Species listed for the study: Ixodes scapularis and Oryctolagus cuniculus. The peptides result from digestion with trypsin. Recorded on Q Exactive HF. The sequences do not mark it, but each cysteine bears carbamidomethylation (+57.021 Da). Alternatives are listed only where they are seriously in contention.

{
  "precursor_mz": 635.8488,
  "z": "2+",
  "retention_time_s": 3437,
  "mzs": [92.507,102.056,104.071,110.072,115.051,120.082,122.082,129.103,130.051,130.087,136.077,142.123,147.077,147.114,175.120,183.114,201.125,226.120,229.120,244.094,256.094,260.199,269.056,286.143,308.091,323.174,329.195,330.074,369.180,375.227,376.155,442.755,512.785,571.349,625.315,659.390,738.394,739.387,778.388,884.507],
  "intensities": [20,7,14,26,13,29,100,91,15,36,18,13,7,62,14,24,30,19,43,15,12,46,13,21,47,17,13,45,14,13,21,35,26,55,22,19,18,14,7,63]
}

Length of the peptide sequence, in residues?
11 residues long.

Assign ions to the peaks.
| m/z | ion |
|---|---|
| 147.114 | y1 |
| 260.199 | y2 |
| 659.390 | y5 |
| 884.507 | y7 |
| 442.755 | y7++ |
| 229.120 | b2 |
| 286.143 | b3 |
| 129.103 | y1-H2O |
| 130.087 | y1-NH3 |
| 512.785 | y9-H2O++ |
| 369.180 | b4-H2O |
| 201.125 | a2 |
| 625.315 | PQHYV internal |
| 738.394 | PQHYVI internal |
| 110.072 | immonium H |
| 136.077 | immonium Y |

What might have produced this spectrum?
LDGTPQHYVIK
Posterior probability: 99%
Could also be: none